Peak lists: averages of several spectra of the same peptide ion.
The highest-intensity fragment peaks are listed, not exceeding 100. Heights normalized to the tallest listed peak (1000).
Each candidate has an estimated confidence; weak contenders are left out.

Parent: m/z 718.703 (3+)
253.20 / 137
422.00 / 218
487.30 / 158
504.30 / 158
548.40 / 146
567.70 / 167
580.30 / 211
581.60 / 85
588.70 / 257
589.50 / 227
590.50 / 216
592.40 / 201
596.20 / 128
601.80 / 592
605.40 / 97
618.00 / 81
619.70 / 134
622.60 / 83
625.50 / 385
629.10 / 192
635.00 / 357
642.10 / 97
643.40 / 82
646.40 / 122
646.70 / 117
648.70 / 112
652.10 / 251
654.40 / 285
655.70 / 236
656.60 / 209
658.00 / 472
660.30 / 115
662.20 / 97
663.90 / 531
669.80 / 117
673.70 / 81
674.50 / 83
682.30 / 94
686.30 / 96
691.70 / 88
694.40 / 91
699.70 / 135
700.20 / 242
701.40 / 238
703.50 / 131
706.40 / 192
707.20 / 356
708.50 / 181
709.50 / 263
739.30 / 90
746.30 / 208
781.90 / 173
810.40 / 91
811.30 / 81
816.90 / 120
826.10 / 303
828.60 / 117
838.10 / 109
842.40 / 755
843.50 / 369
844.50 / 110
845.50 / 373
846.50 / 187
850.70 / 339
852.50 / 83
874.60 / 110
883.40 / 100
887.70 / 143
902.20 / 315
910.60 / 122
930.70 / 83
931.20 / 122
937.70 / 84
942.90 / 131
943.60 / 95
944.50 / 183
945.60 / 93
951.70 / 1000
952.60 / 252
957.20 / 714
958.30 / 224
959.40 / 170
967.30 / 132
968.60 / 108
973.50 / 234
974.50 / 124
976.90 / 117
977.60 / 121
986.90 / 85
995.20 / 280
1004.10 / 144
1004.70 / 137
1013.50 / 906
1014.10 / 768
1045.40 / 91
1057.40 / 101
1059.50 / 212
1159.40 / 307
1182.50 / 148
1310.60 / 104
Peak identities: 253.20 [y2] | 487.30 [b4-NH3] | 504.30 [b4] | 548.40 [y9 2+] | 592.40 [y5] | 601.80 [b15 3+] | 635.00 [b16 3+] | 652.10 [b11 2+] | 663.90 [b17 3+] | 708.50 [b12 2+] | 739.30 [y6] | 746.30 [b6] | 781.90 [b13 2+] | 826.10 [y14 2+] | 845.50 [b7] | 846.50 [b7 M+1] | 850.70 [b14 2+] | 852.50 [y7] | 883.40 [y15 2+] | 902.20 [b15 2+] | 944.50 [b8] | 945.60 [b8 M+1] | 951.70 [b16 2+] | 957.20 [y16 2+] | 967.30 [y8] | 995.20 [b17 2+] | 1013.50 [y17 2+] | 1059.50 [b9]
Sequences that fit:
#1 KLFDELVVDKDLFHCVSF 0.99
Share of listed intensity explained: 40%; Bond coverage: 16 of 17; Protein: Alpha-1-inhibitor 3 (A1i3, P14046); Organism: Rattus norvegicus

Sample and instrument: The sample originates from Rattus norvegicus. Fragmentation type: CID. Expect fragment mass errors of up to 0.5 m/z.